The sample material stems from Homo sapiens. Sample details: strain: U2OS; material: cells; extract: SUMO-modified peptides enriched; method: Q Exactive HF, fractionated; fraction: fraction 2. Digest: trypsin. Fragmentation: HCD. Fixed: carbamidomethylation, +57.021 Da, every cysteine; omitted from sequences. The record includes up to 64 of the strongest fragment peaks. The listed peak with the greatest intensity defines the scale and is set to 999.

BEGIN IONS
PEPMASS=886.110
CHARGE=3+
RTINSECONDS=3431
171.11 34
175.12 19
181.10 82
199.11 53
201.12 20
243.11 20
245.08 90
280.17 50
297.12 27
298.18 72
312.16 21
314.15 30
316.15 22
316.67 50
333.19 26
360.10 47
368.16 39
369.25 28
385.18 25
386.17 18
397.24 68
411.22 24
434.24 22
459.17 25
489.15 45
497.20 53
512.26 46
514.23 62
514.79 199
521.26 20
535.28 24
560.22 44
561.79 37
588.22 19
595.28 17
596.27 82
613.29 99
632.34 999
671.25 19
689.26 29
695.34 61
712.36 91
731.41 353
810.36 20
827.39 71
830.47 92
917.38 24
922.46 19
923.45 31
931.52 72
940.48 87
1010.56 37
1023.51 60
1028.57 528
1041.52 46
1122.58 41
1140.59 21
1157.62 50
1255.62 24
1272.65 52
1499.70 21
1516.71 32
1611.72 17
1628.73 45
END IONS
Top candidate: QNAAEVVDLTVDEDEPTVVPTTSAR
Posterior probability: 0.99
Modified residues: none
Formula: C111H182N30O45
Theoretical neutral mass: 2655.2875 Da
Observed mass: 2655.308 Da
Labelled peaks:
175.12 y1
333.19 y3
434.24 y4
535.28 y5
632.34 y6
316.67 y6 2+
731.41 y7
830.47 y8
931.52 y9
1028.57 y10
514.79 y10 2+
1157.62 y11
1272.65 y12
1516.71 y14
243.11 b2
314.15 b3
385.18 b4
514.23 b5
613.29 b6
712.36 b7
827.39 b8
940.48 b9
1041.52 b10
1140.59 b11
1255.62 b12
1499.70 b14
1628.73 b15
1010.56 y10-H2O
297.12 b3-NH3
368.16 b4-NH3
497.20 b5-NH3
595.28 b6-H2O
596.27 b6-NH3
695.34 b7-NH3
810.36 b8-NH3
922.46 b9-H2O
923.45 b9-NH3
1023.51 b10-H2O
1122.58 b11-H2O
171.11 int PT-CO
181.10 int PT-H2O
199.11 int PT
201.12 int TV
245.08 int DE
280.17 int PTV-H2O
298.18 int PTV
316.15 int TVD
360.10 int DED
386.17 int NAAE
397.24 int PTVV
459.17 int VDED
489.15 int DEDE